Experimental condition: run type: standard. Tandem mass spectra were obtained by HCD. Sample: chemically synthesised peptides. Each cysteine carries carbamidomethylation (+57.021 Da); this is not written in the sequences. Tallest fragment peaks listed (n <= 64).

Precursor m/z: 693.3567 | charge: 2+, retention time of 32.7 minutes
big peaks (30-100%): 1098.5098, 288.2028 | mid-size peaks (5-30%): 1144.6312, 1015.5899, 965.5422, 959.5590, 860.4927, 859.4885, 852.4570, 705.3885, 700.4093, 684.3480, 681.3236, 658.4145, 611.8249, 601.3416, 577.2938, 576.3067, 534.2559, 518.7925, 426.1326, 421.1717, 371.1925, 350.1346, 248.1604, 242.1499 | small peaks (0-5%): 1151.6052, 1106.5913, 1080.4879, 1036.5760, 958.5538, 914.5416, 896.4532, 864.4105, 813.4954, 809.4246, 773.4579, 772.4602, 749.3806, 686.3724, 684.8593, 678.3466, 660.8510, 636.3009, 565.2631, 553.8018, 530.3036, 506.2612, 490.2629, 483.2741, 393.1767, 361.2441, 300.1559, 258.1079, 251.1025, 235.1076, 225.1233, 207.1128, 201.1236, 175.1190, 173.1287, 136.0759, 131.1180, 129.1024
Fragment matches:
- 175.1190: y1 +R
- 288.2028: y2 +I
- 490.2629: y4 +SD
- 577.2938: y5 +S
- 705.3885: y6 +K
- 852.4570: y7 +F
- 965.5422: y8 +L
- 483.2741: y8(2+)
- 1036.5760: y9 +A
- 518.7925: y9(2+)
- 1151.6052: y10 +D
- 576.3067: y10(2+)
- 611.8249: y11(2+) +A
- 235.1076: b2 +YA
- 350.1346: b3 +D
- 421.1717: b4 +A
- 534.2559: b5 +L
- 681.3236: b6 +F
- 809.4246: b7 +K
- 896.4532: b8 +S
- 1098.5098: b10 +SD
- 207.1128: a2
- 393.1767: a4
- 506.2612: a5
- 684.3480: p-18(2+)
- 258.1079: int ADA
- 300.1559: int DAL
- 371.1925: int ADAL
- 136.0759: immonium Y
Likeliest peptide: YADALFKSSDIR - 99%
Calculated monoisotopic mass: 1384.6987 Da | Precursor error: +0.1 ppm | Bonds covered: 10 of 11 | Neutral mass: 1384.699 Da